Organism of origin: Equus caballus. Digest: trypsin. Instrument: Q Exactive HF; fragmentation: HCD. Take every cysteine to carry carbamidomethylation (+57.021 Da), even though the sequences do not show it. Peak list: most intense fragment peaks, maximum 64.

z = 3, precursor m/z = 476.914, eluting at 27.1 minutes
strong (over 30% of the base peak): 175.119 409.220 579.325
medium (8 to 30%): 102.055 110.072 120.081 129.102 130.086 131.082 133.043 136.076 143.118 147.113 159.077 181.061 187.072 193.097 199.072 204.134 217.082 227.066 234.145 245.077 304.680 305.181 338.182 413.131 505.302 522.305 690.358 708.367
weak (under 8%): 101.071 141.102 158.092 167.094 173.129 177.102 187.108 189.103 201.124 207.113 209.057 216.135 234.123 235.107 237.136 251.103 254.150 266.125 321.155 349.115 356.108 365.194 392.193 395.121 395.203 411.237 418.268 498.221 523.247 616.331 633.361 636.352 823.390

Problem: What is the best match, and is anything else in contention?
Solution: SAVHQLCQSLASK
Match confidence: 0.99

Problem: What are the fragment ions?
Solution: {"imm. Q": 101.071, "imm. H": 110.072, "y1-H2O": 129.102, "y1-NH3": 130.086, "a2": 131.082, "imm. C(cam)": 133.043, "y1": 147.113, "b2": 159.077, "b4-H2O²⁺": 189.103, "y4-NH3²⁺": 201.124, "y2-H2O": 216.135, "y2": 234.145, "y3": 305.181, "b4": 395.203, "y4": 418.268, "y5": 505.302, "y6-NH3": 616.331, "y6": 633.361, "b6": 636.352}